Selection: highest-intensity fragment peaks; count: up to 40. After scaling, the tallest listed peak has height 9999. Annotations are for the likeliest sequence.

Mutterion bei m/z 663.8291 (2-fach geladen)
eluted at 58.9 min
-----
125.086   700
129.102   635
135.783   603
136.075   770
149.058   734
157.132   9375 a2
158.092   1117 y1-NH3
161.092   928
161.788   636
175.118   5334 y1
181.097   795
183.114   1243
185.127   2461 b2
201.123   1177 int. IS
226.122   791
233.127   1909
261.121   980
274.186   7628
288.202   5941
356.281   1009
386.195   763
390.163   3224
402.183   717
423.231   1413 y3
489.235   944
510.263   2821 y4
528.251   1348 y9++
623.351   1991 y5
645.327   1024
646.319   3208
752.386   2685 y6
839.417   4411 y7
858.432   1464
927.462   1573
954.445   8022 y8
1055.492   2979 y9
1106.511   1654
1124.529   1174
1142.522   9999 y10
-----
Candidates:
* AISTN[+0.9840]SELSTFR: 99%
Chemical formula: C56H91N15O22; Error: -2.0 ppm; Backbone bonds with an ion: 9 of 11; Source protein: Collectin-12 (COLEC12, Q5KU26); Organism: Homo sapiens

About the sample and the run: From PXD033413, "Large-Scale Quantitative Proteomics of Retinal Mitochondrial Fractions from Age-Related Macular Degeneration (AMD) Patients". The sample comes from Homo sapiens. Experimental condition: material: retinal pigment epithelium, organelle-enriched fraction; clinical group: early AMD (Minnesota Grading System stage 2). Digestion was done with trypsin. Spectra from Orbitrap Fusion Lumos.